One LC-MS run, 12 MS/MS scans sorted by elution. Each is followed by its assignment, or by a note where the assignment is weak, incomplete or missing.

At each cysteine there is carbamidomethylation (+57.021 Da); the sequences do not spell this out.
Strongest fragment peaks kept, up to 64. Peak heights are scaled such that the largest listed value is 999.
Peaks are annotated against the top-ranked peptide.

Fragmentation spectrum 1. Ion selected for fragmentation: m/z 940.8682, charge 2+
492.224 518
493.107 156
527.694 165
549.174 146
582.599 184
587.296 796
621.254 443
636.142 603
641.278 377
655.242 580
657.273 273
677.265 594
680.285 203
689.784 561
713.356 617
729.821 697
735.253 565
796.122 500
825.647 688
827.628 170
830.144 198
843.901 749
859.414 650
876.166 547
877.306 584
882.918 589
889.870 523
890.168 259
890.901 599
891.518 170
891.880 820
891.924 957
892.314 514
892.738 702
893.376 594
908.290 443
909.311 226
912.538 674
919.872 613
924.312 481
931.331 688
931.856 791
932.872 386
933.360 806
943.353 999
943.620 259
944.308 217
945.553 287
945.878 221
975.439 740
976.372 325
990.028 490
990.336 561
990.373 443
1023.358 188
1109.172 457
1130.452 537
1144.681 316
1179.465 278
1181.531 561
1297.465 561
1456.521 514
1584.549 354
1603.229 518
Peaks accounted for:
m/z 859.414: y6
m/z 492.224: b4
m/z 1456.521: b11
m/z 891.880: p-H3PO4^2+
m/z 931.856: p-H2O^2+
Hits:
  GYDRGY(ph)DDRDYYSR	0.35
  GY(ph)DRGYDDRDYYSR	0.10
  GYDRGYDDRDY(ph)YSR	0.10
  GYDRGYDDRDYY(ph)SR	0.05
Precursor neutral mass: 1879.722 Da

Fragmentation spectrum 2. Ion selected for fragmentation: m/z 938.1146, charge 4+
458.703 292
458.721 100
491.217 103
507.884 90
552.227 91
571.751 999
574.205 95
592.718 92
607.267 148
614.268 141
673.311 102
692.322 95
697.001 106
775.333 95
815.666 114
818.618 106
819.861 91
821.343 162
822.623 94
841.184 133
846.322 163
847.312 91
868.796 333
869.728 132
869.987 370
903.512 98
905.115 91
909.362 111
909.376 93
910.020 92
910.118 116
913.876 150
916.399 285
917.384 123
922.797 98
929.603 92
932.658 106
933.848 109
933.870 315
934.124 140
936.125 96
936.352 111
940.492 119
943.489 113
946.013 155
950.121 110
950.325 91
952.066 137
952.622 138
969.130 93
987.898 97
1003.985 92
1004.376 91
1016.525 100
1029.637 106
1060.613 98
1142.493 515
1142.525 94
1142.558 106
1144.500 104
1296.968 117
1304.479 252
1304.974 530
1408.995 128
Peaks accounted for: no ion series assigned
Hits: no reliable match
Precursor neutral mass: 3748.429 Da

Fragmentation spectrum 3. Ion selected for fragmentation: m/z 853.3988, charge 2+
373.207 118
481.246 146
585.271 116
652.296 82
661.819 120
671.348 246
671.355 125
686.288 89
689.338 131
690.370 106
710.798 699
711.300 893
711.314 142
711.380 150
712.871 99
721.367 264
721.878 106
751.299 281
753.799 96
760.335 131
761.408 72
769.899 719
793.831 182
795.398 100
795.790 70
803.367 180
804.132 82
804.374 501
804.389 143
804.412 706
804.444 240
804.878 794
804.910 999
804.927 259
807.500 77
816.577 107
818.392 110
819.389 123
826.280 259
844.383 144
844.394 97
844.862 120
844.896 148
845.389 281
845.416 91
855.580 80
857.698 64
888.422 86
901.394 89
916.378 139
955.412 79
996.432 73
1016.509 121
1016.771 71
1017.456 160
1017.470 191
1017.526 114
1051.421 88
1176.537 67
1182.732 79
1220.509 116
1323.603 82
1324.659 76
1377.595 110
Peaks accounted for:
m/z 689.338: y6
m/z 721.367: y13^2+
m/z 769.899: y14^2+
m/z 888.422: b8
m/z 1017.470: b9
m/z 901.394: y8-H2O
m/z 712.871: y13-NH3^2+
m/z 804.412: p-H3PO4^2+
m/z 844.394: p-H2O^2+
m/z 844.896: p-NH3^2+
m/z 804.910: p-H3PO4^2+ isotope
Hits:
  S(ph)PTPVKPTEPCTPSK	0.90
PTMs: phosphorylation on S1
Precursor neutral mass: 1704.783 Da

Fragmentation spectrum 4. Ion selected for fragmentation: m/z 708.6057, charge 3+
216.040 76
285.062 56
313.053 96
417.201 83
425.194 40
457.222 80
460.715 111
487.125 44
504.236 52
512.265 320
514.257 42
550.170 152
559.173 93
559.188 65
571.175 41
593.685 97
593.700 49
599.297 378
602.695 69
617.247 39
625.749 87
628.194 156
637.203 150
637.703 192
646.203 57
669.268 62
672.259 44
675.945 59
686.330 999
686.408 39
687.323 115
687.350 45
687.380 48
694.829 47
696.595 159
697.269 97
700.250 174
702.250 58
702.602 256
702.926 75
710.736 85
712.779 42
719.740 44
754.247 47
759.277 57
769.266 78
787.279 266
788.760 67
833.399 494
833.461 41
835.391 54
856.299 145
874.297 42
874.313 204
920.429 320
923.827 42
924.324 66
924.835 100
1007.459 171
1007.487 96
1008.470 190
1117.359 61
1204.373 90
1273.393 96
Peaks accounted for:
m/z 504.236: y4
m/z 833.399: y7
m/z 417.201: y7^2+
m/z 920.429: y8
m/z 460.715: y8^2+
m/z 1204.373: b9
m/z 1273.393: b10-H2O
m/z 675.945: p-H3PO4^3+
m/z 702.602: p-H2O^3+
m/z 702.926: p-NH3^3+
m/z 216.040: immonium Y(ph)
Hits:
  (ac)-M(ox)EEDDSY(ph)VPSDLTAEER	0.45
  (ac)-M(ox)EEDDS(ph)YVPSDLTAEER	0.10
Precursor neutral mass: 2122.795 Da

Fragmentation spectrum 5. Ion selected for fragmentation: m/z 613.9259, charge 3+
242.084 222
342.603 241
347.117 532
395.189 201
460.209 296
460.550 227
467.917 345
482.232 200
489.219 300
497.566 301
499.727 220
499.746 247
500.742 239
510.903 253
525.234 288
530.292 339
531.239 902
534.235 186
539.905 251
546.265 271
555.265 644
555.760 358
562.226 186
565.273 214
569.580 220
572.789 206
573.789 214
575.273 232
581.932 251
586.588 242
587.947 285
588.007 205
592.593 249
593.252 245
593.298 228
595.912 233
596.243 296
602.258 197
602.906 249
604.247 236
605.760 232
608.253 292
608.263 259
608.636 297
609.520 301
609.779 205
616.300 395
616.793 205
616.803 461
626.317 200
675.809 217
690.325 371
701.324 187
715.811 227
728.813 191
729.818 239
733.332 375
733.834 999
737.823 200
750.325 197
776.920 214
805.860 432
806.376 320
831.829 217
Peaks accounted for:
m/z 572.789: y9^2+
m/z 616.300: y10^2+
m/z 733.332: y12^2+
m/z 592.593: p-CH4SO^3+
m/z 608.253: p-NH3^3+
m/z 616.803: y10^2+ isotope
Hits:
  DDGSSM(ox)SFY(ph)VRPSPAK	0.55
Precursor neutral mass: 1838.756 Da

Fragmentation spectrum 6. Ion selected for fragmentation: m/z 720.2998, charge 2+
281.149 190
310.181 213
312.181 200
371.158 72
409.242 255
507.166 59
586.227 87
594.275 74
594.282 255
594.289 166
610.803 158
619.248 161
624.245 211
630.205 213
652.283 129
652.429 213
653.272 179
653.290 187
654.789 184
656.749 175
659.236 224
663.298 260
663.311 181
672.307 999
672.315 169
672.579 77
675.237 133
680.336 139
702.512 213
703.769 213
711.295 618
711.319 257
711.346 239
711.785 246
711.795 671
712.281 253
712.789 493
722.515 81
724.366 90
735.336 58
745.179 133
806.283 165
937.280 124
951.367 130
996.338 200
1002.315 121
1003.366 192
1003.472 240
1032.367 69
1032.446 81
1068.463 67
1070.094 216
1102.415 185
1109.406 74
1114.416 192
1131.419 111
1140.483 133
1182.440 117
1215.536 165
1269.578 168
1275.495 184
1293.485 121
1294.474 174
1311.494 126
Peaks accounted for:
m/z 310.181: y2
m/z 409.242: y3
m/z 652.283: y4
m/z 1182.440: y8
m/z 1311.494: y9
m/z 675.237: b5
m/z 1293.485: b9
m/z 1294.474: y9-NH3
m/z 507.166: b7-H2O^2+
m/z 1275.495: b9-H2O
m/z 711.295: p-H2O^2+
m/z 711.785: p-NH3^2+
m/z 712.281: p-NH3^2+ isotope
Hits:
  KESY(ph)SIY(ph)VYK	0.40
  KESYS(ph)IY(ph)VYK	0.20
  KESY(ph)SIYVY(ph)K	0.20
  KES(ph)YSIY(ph)VYK	0.10
Precursor neutral mass: 1438.585 Da

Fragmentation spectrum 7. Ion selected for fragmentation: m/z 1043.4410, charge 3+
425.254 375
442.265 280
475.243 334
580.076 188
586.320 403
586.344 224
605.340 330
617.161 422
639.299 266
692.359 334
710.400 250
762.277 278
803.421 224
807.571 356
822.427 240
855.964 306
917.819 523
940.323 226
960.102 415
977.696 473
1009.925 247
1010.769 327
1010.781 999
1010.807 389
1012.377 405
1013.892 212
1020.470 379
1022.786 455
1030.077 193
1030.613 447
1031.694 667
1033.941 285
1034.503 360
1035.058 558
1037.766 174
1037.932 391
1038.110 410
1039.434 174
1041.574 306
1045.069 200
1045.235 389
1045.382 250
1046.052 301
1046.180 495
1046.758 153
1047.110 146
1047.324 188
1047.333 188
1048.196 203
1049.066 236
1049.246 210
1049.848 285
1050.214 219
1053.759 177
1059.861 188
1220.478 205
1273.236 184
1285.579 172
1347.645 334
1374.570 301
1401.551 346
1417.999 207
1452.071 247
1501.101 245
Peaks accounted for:
m/z 586.320: y6
m/z 1401.551: y12
m/z 442.265: b4
m/z 692.359: b6
m/z 475.243: b8-H2O^2+
m/z 1010.781: p-H3PO4^3+
m/z 1037.766: p-NH3^3+
m/z 1038.110: p-NH3^3+ isotope
Hits:
  KVVDYSQFQESDDADEDY(ph)GRDSGPPTK	0.50
Precursor neutral mass: 3127.301 Da

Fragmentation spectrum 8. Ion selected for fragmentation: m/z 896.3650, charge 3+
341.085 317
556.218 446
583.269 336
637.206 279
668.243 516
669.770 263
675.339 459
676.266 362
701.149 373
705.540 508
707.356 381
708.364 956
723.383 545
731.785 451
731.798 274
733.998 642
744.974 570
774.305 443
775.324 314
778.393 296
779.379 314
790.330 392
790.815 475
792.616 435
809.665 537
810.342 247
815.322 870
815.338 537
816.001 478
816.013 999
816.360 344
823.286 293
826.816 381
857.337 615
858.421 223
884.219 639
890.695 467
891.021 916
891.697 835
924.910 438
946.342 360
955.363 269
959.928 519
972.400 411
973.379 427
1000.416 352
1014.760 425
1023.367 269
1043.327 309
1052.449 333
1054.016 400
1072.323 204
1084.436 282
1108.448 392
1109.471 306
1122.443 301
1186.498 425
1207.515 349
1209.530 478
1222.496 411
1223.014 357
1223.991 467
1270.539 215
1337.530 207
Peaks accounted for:
m/z 707.356: y6
m/z 778.393: y7
m/z 1108.448: y9
m/z 1207.515: y10
m/z 959.928: y17^2+
m/z 1052.449: y19^2+
m/z 1222.496: y21^2+
m/z 815.338: y21^3+
m/z 676.266: b12^2+
m/z 790.330: b14^2+
m/z 955.363: b16^2+
m/z 1270.539: y22-H2O^2+
m/z 637.206: b5-H2O
m/z 1122.443: b10-NH3
m/z 731.785: b13-H2O^2+
m/z 946.342: b16-H2O^2+
m/z 890.695: p-NH3^3+
Hits:
  ENPY(ph)ANAGKNPDEVSY(ph)AGDNFVR	0.90
PTMs: phosphorylation on Y4 and phosphorylation on Y16
Precursor neutral mass: 2686.073 Da

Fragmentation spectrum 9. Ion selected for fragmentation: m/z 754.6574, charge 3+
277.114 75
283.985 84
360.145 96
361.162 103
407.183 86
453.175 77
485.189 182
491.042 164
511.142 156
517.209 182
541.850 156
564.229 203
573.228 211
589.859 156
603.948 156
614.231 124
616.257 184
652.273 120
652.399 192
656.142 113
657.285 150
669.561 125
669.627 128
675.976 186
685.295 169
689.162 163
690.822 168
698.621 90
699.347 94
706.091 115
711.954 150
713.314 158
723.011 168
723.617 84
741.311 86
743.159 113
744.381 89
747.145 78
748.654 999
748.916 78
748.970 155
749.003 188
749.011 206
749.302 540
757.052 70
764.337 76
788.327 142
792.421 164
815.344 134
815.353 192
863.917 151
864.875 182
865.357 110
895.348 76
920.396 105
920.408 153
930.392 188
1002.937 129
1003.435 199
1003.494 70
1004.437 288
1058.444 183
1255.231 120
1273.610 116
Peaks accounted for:
m/z 685.295: y12^2+
m/z 815.344: y14^2+
m/z 864.875: y15^2+
m/z 1002.937: y17^2+
m/z 764.337: b6
m/z 573.228: b9^2+
m/z 1058.444: b18^2+
m/z 741.311: y13-NH3^2+
m/z 920.396: y16-H2O^2+
m/z 616.257: b5-NH3
m/z 564.229: b9-H2O^2+
m/z 748.654: p-H2O^3+
m/z 748.970: p-NH3^3+
m/z 453.175: int. EDHA
m/z 1003.435: y17^2+ isotope
Hits:
  QEFEVMEDHAGTY(ph)GLGDRK	0.90
PTMs: phosphorylation on Y13
Precursor neutral mass: 2260.950 Da

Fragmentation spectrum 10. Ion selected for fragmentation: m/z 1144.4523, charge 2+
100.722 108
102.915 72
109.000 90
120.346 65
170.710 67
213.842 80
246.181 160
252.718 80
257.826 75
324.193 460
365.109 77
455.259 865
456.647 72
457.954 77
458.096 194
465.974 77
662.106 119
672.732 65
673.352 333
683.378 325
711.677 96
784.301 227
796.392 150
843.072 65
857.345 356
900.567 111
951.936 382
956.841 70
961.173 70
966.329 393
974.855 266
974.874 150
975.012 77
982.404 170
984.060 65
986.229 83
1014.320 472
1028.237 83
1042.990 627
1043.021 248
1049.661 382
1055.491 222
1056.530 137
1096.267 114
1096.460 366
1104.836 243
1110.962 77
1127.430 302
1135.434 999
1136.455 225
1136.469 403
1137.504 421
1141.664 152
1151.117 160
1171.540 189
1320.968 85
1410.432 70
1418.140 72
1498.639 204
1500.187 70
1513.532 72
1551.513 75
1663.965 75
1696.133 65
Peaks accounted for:
m/z 246.181: y2
m/z 455.259: b4
m/z 796.392: b7
m/z 1055.491: b10
m/z 857.345: y7-H3PO4
m/z 324.193: b3-NH3
m/z 1135.434: p-H2O^2+
Hits:
  LNINPEDGMADYS(ph)DPS(ph)YVK	0.30
  LNINPEDGMADYSDPS(ph)Y(ph)VK	0.25
  LNINPEDGMADYS(ph)DPSY(ph)VK	0.20
  LNINPEDGMADY(ph)S(ph)DPSYVK	0.05
Precursor neutral mass: 2286.890 Da

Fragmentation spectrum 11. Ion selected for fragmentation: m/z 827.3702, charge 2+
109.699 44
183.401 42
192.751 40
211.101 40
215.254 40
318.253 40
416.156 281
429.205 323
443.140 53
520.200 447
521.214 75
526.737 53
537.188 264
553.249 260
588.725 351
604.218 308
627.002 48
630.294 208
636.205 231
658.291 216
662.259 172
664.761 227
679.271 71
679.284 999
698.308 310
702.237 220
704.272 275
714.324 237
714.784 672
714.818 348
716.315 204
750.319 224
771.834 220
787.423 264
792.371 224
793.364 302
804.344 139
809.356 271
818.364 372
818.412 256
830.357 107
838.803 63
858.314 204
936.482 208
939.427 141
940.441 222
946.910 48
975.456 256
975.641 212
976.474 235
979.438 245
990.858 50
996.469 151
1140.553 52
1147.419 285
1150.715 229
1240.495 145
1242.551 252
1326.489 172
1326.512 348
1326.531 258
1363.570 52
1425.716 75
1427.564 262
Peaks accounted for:
m/z 679.284: y5
m/z 792.371: y6
m/z 939.427: y7
m/z 996.469: y8
m/z 1326.512: y10
m/z 1427.564: y11
m/z 658.291: b5
m/z 975.456: b8
m/z 662.259: y5-NH3
m/z 979.438: y8-NH3
m/z 630.294: a5
m/z 818.364: p-H2O^2+
Hits:
  LLTSY(ph)GFIQCSER	0.95
PTMs: phosphorylation on Y5
Precursor neutral mass: 1652.726 Da

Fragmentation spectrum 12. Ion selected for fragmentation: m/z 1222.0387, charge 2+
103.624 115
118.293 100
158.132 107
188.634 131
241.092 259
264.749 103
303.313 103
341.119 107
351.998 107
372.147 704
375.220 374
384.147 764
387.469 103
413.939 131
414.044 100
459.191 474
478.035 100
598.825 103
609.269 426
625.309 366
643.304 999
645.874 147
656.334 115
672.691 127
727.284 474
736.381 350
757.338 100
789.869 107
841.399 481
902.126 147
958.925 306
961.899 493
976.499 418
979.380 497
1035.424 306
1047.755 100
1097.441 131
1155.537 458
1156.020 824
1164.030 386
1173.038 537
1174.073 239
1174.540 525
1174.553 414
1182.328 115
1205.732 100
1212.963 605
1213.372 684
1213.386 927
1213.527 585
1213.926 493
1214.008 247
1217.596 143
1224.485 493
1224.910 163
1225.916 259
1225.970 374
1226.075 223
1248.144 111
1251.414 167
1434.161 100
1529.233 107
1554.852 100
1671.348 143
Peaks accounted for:
m/z 375.220: y3
m/z 976.499: y8
m/z 372.147: b3
m/z 459.191: b4
m/z 643.304: b6
m/z 841.399: b8
m/z 1173.038: p-H3PO4^2+
m/z 1213.527: p-NH3^2+
Hits:
  EQNSALPTSS(ph)QDEELMEVVEK	0.40
  EQNSALPTS(ph)SQDEELMEVVEK	0.25
  EQNSALPT(ph)SSQDEELMEVVEK	0.20
Precursor neutral mass: 2442.063 Da

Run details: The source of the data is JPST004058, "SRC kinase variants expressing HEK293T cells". The material is from Homo sapiens. Sample details: strain: HEK293T; material: cell lysate; extract: TiO2 phosphopeptide enrichment. Digestion of the proteins employed trypsin.